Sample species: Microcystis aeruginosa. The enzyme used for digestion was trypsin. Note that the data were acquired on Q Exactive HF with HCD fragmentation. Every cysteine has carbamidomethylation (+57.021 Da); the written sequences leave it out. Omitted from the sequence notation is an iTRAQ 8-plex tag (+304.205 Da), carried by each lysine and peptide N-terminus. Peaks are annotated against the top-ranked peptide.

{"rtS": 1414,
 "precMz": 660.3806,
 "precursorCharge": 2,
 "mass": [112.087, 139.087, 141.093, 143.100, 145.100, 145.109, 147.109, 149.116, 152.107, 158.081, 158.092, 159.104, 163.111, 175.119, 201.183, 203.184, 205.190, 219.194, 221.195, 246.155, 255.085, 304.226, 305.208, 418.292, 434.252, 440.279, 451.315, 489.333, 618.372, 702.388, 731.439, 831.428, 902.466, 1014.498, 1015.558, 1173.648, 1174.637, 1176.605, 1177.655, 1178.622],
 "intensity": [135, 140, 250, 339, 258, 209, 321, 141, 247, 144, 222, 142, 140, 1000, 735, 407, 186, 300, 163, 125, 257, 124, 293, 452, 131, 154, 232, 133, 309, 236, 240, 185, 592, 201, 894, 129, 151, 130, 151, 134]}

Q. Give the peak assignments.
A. imm(R-NH3) (112.087), y1-NH3 (158.092), y1 (175.119), b1 (418.292), b2 (489.333), b3 (618.372), y6 (702.388), y7 (831.428), y8 (902.466)

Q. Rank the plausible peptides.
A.
1) LAEIAQSQR, probability 98%

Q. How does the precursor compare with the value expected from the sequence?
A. A theoretical m/z of 660.3829 puts the error at -3.4 ppm.

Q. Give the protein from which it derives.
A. Carbon dioxide concentrating mechanism protein (ccmO, B0JQM3), residues 122 to 130.